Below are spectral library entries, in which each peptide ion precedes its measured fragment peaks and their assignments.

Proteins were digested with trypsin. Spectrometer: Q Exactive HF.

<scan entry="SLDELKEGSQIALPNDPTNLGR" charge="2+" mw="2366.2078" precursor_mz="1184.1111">
<mz_values>129.102 175.118 201.124 210.508 224.040 232.140 242.187 245.076 316.149 358.161 417.201 427.182 445.191 500.281 530.276 540.268 558.276 643.334 657.366 686.373 772.392 797.403 815.414 827.461 872.436 905.475 966.464 983.486 1096.569 1167.607 1175.596 1200.598 1271.641 1280.700 1384.730 1495.773 1552.799 1554.792 1681.839 1710.818</mz_values>
<intensity_values>7 6 4 4 7 8 5 11 9 6 4 6 22 10 6 5 9 6 100 4 4 7 14 6 4 4 5 80 18 27 7 5 6 9 11 4 16 4 12 6</intensity_values>
<ann>"" "y1" "b2" "" "" "y2" "LK internal" "DE internal" "b3" "LDE internal" "" "b4-H2O" "b4" "" "" "b5-H2O" "b5" "" "y6" "b6" "y7" "b7-H2O" "b7" "" "b8" "y17++" "y9-NH3" "y9" "y10" "y11" "parent-NH3++" "b11" "b12" "y12" "b13" "y14" "y15" "" "y16" ""</ann>
</scan>
Assignment confidence: 99%

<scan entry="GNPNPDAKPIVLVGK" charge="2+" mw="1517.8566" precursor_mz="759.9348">
<mz_values>110.071 129.102 130.086 136.075 147.112 167.081 172.072 183.149 184.108 192.068 204.133 210.024 211.143 212.020 212.102 213.086 223.154 224.040 226.037 251.149 296.060 303.201 307.077 314.096 332.108 366.140 412.218 416.286 568.854 596.312 601.373 674.401 721.419 725.490 737.339 834.508 924.616 925.415 933.573 1136.701</mz_values>
<intensity_values>10 24 8 12 17 13 8 8 19 65 32 87 7 12 70 7 16 100 12 8 8 15 16 7 11 8 11 12 27 11 8 24 7 32 9 8 8 9 10 37</intensity_values>
<ann>"" "y1-H2O" "y1-NH3" "" "y1" "" "b2" "" "" "" "y2" "" "" "" "" "" "" "" "" "" "" "y3" "" "" "" "b4-NH3" "PDAK internal" "y4" "y11++" "" "" "y13++" "" "y7" "" "" "y9" "" "" "y11"</ann>
</scan>
Assignment confidence: 99%